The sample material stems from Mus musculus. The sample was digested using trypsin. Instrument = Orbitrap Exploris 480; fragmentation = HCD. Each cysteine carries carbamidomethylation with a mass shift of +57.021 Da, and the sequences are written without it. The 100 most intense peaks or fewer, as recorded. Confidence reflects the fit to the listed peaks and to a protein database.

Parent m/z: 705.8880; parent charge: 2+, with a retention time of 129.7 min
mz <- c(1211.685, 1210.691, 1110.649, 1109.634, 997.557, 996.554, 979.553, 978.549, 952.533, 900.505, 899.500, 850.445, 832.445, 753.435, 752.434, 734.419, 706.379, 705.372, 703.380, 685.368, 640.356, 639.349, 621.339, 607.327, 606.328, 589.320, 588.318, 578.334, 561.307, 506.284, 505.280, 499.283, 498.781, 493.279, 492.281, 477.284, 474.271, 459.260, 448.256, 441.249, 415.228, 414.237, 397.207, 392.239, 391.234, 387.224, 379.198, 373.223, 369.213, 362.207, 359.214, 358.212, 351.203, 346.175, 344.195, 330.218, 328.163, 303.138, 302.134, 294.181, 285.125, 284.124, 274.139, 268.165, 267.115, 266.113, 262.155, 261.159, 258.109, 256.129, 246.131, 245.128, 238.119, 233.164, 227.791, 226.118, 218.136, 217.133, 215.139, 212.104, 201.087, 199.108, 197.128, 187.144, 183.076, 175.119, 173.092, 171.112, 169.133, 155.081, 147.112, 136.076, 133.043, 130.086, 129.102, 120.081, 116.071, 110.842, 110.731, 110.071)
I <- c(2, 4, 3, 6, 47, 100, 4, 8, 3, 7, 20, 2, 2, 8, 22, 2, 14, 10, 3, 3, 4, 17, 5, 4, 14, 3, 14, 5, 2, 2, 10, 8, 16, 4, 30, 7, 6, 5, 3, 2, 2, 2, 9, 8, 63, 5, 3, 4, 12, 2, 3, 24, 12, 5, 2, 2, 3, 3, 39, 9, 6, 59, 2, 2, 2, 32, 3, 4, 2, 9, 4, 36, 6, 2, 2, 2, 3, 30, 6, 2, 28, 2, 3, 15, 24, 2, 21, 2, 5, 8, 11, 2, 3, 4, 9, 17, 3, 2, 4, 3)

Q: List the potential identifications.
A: EATLPFLFTPFK (very high, 99%)

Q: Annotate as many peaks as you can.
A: 120.081 imm F; 129.102 y1-H2O; 130.086 y1-NH3; 147.112 y1; 171.112 internal TP-CO; 173.092 a2; 183.076 b2-H2O; 187.144 internal TL-CO; 197.128 internal TL-H2O; 199.108 internal TP; 201.087 b2; 215.139 internal TL; 217.133 internal PF-CO; 218.136 internal PF-CO isotope; 233.164 internal FL-CO; 245.128 internal PF; 246.131 internal PF isotope; 261.159 internal FL; 274.139 a3; 284.124 b3-H2O; 285.125 b3-H2O isotope; 294.181 y2; 302.134 b3; 303.138 b3 isotope; 328.163 internal FTP-H2O; 344.195 internal LFT-H2O; 346.175 internal FTP; 358.212 internal LPF; 359.214 internal LPF isotope; 362.207 internal LFT; 373.223 y3-H2O; 391.234 y3; 392.239 y3 isotope; 397.207 b4-H2O; 441.249 y7-H2O^2; 459.260 internal TLPF; 474.271 y4-H2O; 492.281 y4; 498.781 y8^2; 499.283 y8^2 isotope; 505.280 internal PFLF; 506.284 internal PFLF isotope; 606.328 internal PFLFT; 607.327 internal PFLFT isotope; 621.339 y5-H2O; 639.349 y5; 640.356 y5 isotope; 703.380 internal PFLFTP; 734.419 y6-H2O; 752.434 y6; 753.435 y6 isotope; 899.500 y7; 900.505 y7 isotope; 978.549 y8-H2O; 979.553 y8-H2O isotope; 996.554 y8; 997.557 y8 isotope; 1109.634 y9; 1210.691 y10; 1211.685 y10 isotope

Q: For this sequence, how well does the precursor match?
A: Taking 705.8870 as the calculated m/z, the error equals +1.4 ppm.